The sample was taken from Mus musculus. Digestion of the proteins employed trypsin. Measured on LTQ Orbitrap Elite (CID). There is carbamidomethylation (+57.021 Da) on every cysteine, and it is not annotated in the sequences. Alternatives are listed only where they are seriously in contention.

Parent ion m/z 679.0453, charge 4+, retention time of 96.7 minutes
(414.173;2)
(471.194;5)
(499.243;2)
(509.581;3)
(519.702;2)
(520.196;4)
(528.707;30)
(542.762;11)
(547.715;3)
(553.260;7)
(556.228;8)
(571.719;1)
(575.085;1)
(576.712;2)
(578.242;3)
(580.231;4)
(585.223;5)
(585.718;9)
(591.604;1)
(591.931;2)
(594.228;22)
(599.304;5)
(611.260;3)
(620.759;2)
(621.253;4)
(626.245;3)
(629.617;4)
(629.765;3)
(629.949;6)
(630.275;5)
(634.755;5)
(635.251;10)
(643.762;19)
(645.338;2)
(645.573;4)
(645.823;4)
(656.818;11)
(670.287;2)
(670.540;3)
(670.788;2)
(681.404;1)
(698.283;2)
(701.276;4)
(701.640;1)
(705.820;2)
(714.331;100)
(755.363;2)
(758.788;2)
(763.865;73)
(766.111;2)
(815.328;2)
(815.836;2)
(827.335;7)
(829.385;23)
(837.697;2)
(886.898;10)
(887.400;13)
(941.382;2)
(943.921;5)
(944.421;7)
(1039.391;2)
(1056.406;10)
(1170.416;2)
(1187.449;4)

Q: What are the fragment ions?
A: 499.24 is y8^2; 542.76 is y9^2; 599.30 is y10^2; 656.82 is y11^2; 714.33 is y12^2; 763.87 is y13^2; 509.58 is y13^3; 829.39 is y14^2; 553.26 is y14^3; 886.90 is y15^2; 591.60 is y15^3; 943.92 is y16^2; 629.62 is y16^3; 701.64 is y18^3; 837.70 is y22^3; 611.26 is b6; 827.34 is b8; 414.17 is b8^2; 941.38 is b9; 471.19 is b9^2; 1056.41 is b10; 528.71 is b10^2; 1187.45 is b11; 594.23 is b11^2; 643.76 is b12^2; 701.28 is b13^2; 758.79 is b14^2; 815.33 is b15^2; 705.82 is y12-NH3^2; 519.70 is b10-H2O^2; 520.20 is b10-NH3^2; 1170.42 is b11-NH3; 585.22 is b11-H2O^2; 585.72 is b11-NH3^2; 634.76 is b12-H2O^2; 635.25 is b12-NH3^2; 629.95 is y16^3 M+1; 815.84 is b15^2 M+1; 887.40 is y15^2 M+1; 944.42 is y16^2 M+1

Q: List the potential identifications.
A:
#1 AMAHEASENDMVDDISQELNHNSR	firm

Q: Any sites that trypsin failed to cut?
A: Count: 0.

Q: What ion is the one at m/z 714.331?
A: The peak at m/z 714.331 is y12^2: the last 12 residues (DDISQELNHNSR), charge 2+.

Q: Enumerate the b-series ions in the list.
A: b6, b8, b9, b10, b11, b12, b13, b14 and b15.

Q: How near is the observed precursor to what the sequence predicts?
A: The m/z should be 679.0449 in theory, so the error is +0.6 ppm.